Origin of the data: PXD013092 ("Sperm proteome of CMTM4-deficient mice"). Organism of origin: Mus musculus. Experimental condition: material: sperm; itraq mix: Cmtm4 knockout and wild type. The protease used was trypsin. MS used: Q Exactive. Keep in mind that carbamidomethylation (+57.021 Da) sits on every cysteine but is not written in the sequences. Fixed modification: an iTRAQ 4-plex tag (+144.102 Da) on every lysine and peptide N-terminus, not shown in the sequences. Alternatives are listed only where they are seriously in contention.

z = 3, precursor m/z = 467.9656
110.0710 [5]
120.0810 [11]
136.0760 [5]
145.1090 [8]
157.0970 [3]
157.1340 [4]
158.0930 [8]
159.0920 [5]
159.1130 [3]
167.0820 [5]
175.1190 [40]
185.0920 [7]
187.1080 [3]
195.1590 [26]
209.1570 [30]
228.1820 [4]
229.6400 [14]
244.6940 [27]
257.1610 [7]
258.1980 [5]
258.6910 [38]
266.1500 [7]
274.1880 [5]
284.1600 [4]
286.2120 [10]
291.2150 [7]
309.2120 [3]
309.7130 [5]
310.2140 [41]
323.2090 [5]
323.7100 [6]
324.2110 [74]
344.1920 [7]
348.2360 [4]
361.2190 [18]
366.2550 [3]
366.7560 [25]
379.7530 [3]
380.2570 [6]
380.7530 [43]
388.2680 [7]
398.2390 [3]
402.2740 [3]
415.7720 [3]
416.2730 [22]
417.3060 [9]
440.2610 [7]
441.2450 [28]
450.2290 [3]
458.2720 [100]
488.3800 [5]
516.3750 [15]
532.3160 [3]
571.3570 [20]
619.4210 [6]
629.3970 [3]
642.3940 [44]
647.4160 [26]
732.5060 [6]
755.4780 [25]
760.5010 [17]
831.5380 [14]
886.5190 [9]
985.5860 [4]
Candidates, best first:
  KVMLALPSVR: very high
Formula: C58[13C]6H116N16[15N]2O14S; Calculated monoisotopic mass: 1400.8781 Da; Mass error: -2.2 ppm; Matched intensity: 74%; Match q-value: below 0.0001; Species: Mus musculus; Measured neutral mass: 1400.875 Da; Order not fixed by the main ion series: none
Annotation:
- intact tag, 145.11
- int(PS-CO), 157.10
- y1-NH3, 158.09
- int(SV-CO), 159.11
- int(PS-H2O), 167.08
- y1, 175.12
- int(PS), 185.09
- int(SV), 187.11
- b1++, 209.16
- y4++, 229.64
- y2-NH3, 257.16
- b2++, 258.69
- int(PSV-H2O), 266.15
- y2, 274.19
- int(PSV), 284.16
- b3++, 324.21
- y3-NH3, 344.19
- y3, 361.22
- b4++, 380.75
- b5++, 416.27
- b1, 417.31
- y4-H2O, 440.26
- y4-NH3, 441.25
- y4, 458.27
- a2, 488.38
- b2, 516.38
- y5, 571.36
- a3, 619.42
- y6, 642.39
- b3, 647.42
- a4, 732.51
- y7, 755.48
- b4, 760.50
- b5, 831.54
- y8, 886.52
- y9, 985.59